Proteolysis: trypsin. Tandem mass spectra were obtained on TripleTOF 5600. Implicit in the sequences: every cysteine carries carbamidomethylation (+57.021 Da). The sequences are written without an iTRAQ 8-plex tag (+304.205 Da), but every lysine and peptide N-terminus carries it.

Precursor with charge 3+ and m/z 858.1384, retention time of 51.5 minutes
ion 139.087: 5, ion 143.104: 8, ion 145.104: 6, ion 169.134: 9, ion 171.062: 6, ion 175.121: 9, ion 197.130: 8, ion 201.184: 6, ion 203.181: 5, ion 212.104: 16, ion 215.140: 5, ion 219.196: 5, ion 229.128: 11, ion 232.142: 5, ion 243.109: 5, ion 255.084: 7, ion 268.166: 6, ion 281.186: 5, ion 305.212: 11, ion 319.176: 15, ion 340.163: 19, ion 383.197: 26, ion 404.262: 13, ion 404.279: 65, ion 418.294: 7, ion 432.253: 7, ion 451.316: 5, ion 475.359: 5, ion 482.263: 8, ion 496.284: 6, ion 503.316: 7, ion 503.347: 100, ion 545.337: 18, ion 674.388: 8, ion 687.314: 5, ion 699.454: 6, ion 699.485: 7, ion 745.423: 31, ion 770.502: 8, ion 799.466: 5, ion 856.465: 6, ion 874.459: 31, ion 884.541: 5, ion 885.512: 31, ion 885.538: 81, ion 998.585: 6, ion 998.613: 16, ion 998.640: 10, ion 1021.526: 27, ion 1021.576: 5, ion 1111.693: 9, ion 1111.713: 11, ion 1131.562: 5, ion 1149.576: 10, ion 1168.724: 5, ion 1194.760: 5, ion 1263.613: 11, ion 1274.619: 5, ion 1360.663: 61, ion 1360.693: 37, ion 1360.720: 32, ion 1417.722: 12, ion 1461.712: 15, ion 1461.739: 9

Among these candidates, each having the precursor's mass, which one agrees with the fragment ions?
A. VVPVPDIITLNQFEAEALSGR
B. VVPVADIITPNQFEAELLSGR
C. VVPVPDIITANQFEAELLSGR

Best fit: B
Ion matches (b and y): 6 for A, 19 for B and 13 for C.

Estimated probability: 90%
Assignments: y1 (175.121), y2 (232.142), y3 (319.176), y4 (432.253), y5 (545.337), y6 (674.388), y7 (745.423), y8 (874.459), y9 (1021.526), y10 (1149.576), y11 (1263.613), y12 (1360.693), y13 (1461.739), b1 (404.279), b2 (503.347), b5 (770.502), b6 (885.538), b7 (998.613), b8 (1111.693), y8-H2O (856.465), y10-H2O (1131.562), b9-H2O (1194.760), a2 (475.359), int IT (215.140), int NQ (243.109), int PVA (268.166), tag ion (305.212)